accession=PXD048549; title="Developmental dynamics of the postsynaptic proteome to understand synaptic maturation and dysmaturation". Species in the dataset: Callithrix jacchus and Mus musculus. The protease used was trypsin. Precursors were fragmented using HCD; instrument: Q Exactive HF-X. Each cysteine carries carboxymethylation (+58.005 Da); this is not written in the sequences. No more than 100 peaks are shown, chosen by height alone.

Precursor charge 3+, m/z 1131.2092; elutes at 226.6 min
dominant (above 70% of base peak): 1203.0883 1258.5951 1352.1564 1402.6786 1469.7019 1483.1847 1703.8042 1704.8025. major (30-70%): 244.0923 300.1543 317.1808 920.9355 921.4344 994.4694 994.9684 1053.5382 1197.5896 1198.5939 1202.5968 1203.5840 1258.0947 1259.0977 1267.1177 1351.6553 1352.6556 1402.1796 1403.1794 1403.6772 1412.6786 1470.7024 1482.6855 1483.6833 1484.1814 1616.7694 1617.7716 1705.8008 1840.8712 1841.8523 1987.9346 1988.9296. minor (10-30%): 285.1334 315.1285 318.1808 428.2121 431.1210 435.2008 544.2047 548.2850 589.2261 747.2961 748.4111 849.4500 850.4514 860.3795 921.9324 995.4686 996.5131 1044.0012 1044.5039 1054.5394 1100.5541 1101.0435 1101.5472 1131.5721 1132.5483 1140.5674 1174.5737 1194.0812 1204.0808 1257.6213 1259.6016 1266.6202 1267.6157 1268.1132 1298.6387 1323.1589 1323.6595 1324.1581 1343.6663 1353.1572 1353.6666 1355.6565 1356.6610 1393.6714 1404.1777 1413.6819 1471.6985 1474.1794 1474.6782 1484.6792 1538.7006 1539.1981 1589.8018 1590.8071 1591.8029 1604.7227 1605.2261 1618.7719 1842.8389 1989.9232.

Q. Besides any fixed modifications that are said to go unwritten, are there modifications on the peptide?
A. Negative.

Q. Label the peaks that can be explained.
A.
244.0923  DQ internal
285.1334  FH internal
300.1543  b3
315.1285  ADQ internal
318.1808  GFL internal
428.2121  b4
435.2008  y3
548.2850  y4
589.2261  b5
747.2961  b7
849.4500  y7
850.4514  y7 iso1
860.3795  b8
920.9355  y18++
921.4344  y18++ iso1
921.9324  y18++ iso2
994.4694  y19++
994.9684  y19++ iso1
995.4686  y19++ iso2
996.5131  y8
1044.0012  y20++
1044.5039  y20++ iso1
1053.5382  y9
1054.5394  y9 iso1
1100.5541  y21++
1140.5674  y10
1197.5896  y11
1198.5939  y11 iso1
1202.5968  y23++
1203.0883  y23++ iso1
1203.5840  y23++ iso2
1204.0808  y23++ iso3
1257.6213  y24-H2O++
1258.0947  y24-NH3++
1258.5951  y24-NH3++ iso1
1259.0977  y24-NH3++ iso2
1259.6016  y24-NH3++ iso3
1266.6202  y24++
1267.1177  y24++ iso1
1267.6157  y24++ iso2
1268.1132  y24++ iso3
1298.6387  y12
1323.1589  y25++
1323.6595  y25++ iso1
1324.1581  y25++ iso2
1351.6553  y26++
1352.1564  y26++ iso1
1352.6556  y26++ iso2
1353.1572  y26++ iso3
1355.6565  y13
1356.6610  y13 iso1
1393.6714  y27-NH3++
1402.1796  y27++
1402.6786  y27++ iso1
1403.1794  y27++ iso2
1403.6772  y27++ iso3
1412.6786  y14
1413.6819  y14 iso1
1469.7019  y15
1470.7024  y15 iso1
1471.6985  y15 iso2
1482.6855  y28++
1483.1847  y28++ iso1
1483.6833  y28++ iso2
1484.1814  y28++ iso3
1616.7694  y16
1617.7716  y16 iso1
1618.7719  y16 iso2
1703.8042  y17
1704.8025  y17 iso1
1705.8008  y17 iso2
1840.8712  y18
1987.9346  y19
1988.9296  y19 iso1
1989.9232  y19 iso2

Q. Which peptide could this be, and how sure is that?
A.
* LADQCTGLQGFLVFHSFGGGTGSGFTSLLMER	very strong, 99%

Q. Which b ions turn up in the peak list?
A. b3, b4, b5, b7 and b8.

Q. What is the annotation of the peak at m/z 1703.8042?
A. m/z 1703.8042, ion y17, the last 17 residues (SFGGGTGSGFTSLLMER), charge 1+.